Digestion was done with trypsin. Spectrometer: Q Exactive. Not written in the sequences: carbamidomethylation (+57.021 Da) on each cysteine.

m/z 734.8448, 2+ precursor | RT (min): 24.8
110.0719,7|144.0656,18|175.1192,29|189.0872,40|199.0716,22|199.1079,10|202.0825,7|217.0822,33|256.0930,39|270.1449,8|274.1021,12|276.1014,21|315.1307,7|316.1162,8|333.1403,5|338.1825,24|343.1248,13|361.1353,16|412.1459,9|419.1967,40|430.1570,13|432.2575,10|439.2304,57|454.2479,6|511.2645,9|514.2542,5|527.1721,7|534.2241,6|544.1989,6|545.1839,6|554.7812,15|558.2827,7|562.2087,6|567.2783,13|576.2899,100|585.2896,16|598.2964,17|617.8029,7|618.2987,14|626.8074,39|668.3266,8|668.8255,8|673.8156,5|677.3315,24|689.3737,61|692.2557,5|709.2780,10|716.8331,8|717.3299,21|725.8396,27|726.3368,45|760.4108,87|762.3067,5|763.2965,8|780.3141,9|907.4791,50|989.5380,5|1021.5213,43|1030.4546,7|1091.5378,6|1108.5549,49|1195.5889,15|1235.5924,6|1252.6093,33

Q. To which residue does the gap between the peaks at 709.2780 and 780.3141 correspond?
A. Spacing 71.0361 -> alanine (A), residue mass 71.0371.

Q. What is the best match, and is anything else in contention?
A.
- DTGSSNFALHTYR	secure

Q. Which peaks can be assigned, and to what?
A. 110.0719 Imm-H | 175.1192 y1 | 189.0872 a2 | 199.0716 b2-H2O | 202.0825 internal-SN | 217.0822 b2 | 256.0930 b3-H2O | 274.1021 b3 | 333.1403 a4 | 338.1825 y2 | 343.1248 b4-H2O | 361.1353 b4 | 430.1570 b5-H2O | 439.2304 y3 | 454.2479 y7^2+ | 511.2645 y8^2+ | 534.2241 a6 | 544.1989 b6-H2O | 545.1839 b6-NH3 | 554.7812 y9^2+ | 558.2827 y4-H2O | 562.2087 b6 | 576.2899 y4 | 598.2964 y10^2+ | 617.8029 y11-H2O^2+ | 618.2987 y11-NH3^2+ | 626.8074 y11^2+ | 668.3266 y12-H2O^2+ | 668.8255 y12-H2O^2+ M+1 | 677.3315 y12^2+ | 689.3737 y5 | 692.2557 b7-NH3 | 709.2780 b7 | 725.8396 precursor-H2O^2+ | 726.3368 precursor-NH3^2+ | 760.4108 y6 | 762.3067 b8-H2O | 763.2965 b8-NH3 | 780.3141 b8 | 907.4791 y7 | 1021.5213 y8 | 1030.4546 b10 | 1091.5378 y9-NH3 | 1108.5549 y9 | 1195.5889 y10 | 1235.5924 y11-NH3 | 1252.6093 y11

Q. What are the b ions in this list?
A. b2, b3, b4, b6, b7, b8 and b10.

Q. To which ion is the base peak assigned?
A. The peak at m/z 576.2899 belongs to y4, i.e. the last 4 residues (HTYR), charge 1+.

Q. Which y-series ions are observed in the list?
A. y1, y2, y3, y4, y5, y6, y7, y8, y9, y10, y11 and y12.

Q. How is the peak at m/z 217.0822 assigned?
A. Assignment for m/z 217.0822: b2, i.e. the first 2 residues (DT), charge 1+.